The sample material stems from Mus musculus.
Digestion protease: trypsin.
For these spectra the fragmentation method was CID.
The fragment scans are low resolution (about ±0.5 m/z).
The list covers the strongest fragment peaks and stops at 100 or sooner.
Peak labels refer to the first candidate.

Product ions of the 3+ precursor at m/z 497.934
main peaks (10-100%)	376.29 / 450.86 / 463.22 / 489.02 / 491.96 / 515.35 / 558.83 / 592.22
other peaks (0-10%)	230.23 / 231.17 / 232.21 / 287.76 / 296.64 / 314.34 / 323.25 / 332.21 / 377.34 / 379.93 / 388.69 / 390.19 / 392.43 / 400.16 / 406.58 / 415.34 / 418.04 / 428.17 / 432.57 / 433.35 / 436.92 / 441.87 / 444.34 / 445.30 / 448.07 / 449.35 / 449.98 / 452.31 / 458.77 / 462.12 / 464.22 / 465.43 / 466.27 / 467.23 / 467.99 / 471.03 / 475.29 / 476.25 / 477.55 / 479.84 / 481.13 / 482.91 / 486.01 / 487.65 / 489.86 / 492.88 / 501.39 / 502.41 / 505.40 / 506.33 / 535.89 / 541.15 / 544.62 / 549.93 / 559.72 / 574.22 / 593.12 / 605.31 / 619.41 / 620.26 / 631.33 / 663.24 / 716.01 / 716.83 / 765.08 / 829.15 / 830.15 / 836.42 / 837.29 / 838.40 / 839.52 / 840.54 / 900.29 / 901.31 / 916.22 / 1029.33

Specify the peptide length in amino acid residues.
Number of residues: 11.

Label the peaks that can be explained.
{"491.96": "p-H2O+++", "515.35": "b9++", "463.22": "y2", "450.86": "b8++", "558.83": "b10++", "376.29": "y1", "489.02": "y7++", "592.22": "y3", "287.76": "y3-H2O++", "506.33": "b9-H2O++", "441.87": "b8-H2O++", "631.33": "y9++", "900.29": "b8", "829.15": "b7", "464.22": "y2 isotope", "388.69": "y5++", "663.24": "y4", "901.31": "b8 isotope", "231.17": "b2", "593.12": "y3 isotope", "377.34": "y1 isotope", "830.15": "b7 isotope"}

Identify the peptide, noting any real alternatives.
TEERAELAESK(tmt) [very strong]

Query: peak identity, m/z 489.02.
Assignment for m/z 489.02: y7++, i.e. the last 7 residues (AELAESK), charge 2+.

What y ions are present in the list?
y1, y2, y3, y4, y5, y7 and y9.